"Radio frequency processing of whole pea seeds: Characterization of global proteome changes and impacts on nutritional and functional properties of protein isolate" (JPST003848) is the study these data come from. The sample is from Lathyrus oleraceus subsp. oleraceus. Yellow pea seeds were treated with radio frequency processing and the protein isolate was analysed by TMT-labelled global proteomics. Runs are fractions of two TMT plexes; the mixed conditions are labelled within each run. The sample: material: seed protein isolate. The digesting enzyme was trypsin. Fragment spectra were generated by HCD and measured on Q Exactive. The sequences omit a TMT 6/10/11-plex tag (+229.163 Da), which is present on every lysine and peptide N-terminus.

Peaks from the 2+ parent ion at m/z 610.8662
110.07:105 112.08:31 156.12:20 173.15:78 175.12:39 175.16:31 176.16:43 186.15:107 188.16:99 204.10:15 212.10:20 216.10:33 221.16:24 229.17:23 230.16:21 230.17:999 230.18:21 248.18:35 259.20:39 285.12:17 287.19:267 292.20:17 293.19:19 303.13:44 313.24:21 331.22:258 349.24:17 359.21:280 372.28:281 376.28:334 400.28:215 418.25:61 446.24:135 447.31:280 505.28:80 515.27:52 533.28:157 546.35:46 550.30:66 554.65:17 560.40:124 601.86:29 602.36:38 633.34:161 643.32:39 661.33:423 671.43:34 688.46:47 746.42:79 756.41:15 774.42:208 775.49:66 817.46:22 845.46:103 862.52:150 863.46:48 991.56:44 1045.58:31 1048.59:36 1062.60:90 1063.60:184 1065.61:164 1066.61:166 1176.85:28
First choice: ESSQLAK, very high
Formula: C47[13C]8H95N11[15N]2O17
Calculated mass: 1219.7178 Da
Cleavages seen: 6 of 6
Precursor neutral mass: 1219.718 Da
Order taken from the database: none
Marked peaks:
internal SQ: 216.10
whole tag: 230.17
internal SSQ-H2O: 285.12
internal SSQ: 303.13
a1: 331.22
b1: 359.21
y1: 376.28
a2: 418.25
b2: 446.24
y2: 447.31
a3: 505.28
b3-H2O: 515.27
b3: 533.28
y3: 560.40
p-H2O++: 601.86
p-NH3++: 602.36
a4: 633.34
b4-H2O: 643.32
b4: 661.33
y4-NH3: 671.43
y4: 688.46
a5: 746.42
b5-H2O: 756.41
b5: 774.42
y5: 775.49
a6: 817.46
b6: 845.46
y6: 862.52